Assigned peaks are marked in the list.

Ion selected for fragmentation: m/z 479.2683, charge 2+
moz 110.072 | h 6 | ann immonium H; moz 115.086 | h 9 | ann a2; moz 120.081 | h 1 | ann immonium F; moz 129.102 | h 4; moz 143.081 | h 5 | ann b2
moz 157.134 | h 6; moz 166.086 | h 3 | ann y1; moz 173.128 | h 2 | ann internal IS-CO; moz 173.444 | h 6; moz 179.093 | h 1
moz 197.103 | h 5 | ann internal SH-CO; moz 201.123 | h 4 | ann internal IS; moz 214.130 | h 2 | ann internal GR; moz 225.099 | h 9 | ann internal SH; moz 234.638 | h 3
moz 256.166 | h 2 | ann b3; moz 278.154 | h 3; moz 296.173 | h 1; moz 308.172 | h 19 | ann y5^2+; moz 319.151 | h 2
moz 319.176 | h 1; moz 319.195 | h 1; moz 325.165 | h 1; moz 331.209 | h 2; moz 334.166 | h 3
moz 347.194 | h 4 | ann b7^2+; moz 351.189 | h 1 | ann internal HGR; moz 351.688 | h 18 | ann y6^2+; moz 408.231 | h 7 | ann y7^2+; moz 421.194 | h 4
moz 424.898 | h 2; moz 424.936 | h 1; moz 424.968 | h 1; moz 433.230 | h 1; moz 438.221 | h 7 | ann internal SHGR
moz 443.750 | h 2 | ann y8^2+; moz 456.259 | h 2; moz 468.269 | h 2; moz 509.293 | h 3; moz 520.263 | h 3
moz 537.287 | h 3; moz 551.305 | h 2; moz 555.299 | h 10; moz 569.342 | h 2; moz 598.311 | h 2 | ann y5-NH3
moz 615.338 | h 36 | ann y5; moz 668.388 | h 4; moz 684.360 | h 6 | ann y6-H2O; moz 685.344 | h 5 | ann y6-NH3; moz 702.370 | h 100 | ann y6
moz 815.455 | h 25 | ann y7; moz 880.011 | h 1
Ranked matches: {"AAISHGRVF": "99%"}
Mods: none | Formula: C43H68N14O11 | Explained intensity: 79% | Bonds covered: 6 of 8 | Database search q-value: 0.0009 | From protein: Large ribosomal subunit protein bL17m (MRPL17, Q9NRX2) | Residues: 7-15 | Species: Homo sapiens

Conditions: Sample source (organism): Homo sapiens. Prep note: protease digestion skipped. Acquisition instrument: Orbitrap Fusion.